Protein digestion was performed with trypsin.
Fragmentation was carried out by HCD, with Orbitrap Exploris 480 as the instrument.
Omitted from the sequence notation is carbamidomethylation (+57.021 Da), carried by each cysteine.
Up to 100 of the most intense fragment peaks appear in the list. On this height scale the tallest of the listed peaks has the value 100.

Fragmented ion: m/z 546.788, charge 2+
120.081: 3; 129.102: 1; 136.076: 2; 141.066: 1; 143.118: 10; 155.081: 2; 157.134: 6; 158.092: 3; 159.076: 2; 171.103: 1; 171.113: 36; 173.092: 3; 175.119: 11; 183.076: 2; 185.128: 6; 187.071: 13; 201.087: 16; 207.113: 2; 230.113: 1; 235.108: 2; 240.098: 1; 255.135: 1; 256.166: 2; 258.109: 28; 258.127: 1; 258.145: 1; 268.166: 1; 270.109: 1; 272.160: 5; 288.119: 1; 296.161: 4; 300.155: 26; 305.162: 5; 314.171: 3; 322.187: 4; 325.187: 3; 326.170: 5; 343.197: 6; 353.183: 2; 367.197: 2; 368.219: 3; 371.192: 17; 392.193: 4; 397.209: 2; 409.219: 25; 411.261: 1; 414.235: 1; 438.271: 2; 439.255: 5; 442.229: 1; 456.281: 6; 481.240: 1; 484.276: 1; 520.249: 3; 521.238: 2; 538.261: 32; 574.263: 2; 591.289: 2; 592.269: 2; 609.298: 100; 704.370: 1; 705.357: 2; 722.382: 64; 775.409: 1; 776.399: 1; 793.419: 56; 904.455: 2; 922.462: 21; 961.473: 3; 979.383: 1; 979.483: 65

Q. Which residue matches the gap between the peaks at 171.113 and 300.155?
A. It works out to 129.042, which fits glutamate (E) (residue mass 129.043).

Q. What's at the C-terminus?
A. It is arginine (R).

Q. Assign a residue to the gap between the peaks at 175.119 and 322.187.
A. The separation is 147.068, consistent with phenylalanine (F) at residue mass 147.068.

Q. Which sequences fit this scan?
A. LGEALAESFR
Probability correct: 99%

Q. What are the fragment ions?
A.
- 609.30: y5
- 979.48: y9
- 722.38: y6
- 793.42: y7
- 171.11: b2
- 538.26: y4
- 258.11: internal-GEA
- 300.16: b3
- 409.22: y3
- 922.46: y8
- 371.19: b4
- 201.09: internal-EA
- 187.07: internal-GE
- 175.12: y1
- 143.12: a2
- 185.13: internal-AL
- 343.20: a4
- 456.28: a5
- 157.13: internal-AL-CO
- 305.16: y2-NH3
- 272.16: a3
- 296.16: internal-EAL-H2O
- 322.19: y2
- 392.19: y3-NH3
- 961.47: y9-H2O
- 173.09: internal-EA-CO
- 158.09: y1-NH3
- 520.25: y4-H2O
- 314.17: internal-EAL
- 120.08: immonium F
- 592.27: y5-NH3
- 904.46: y8-H2O
- 353.18: b4-H2O
- 705.36: y6-NH3
- 207.11: internal-SF-CO
- 183.08: internal-EA-H2O
- 159.08: internal-GE-CO
- 591.29: y5-H2O
- 521.24: y4-NH3
- 235.11: internal-SF
- 256.17: internal-ALA
- 776.40: y7-NH3
- 288.12: internal-AES
- 704.37: y6-H2O
- 481.24: y9-H2O²⁺
- 775.41: y7-H2O
- 484.28: b5
- 270.11: internal-AES-H2O
- 240.10: internal-GEA-H2O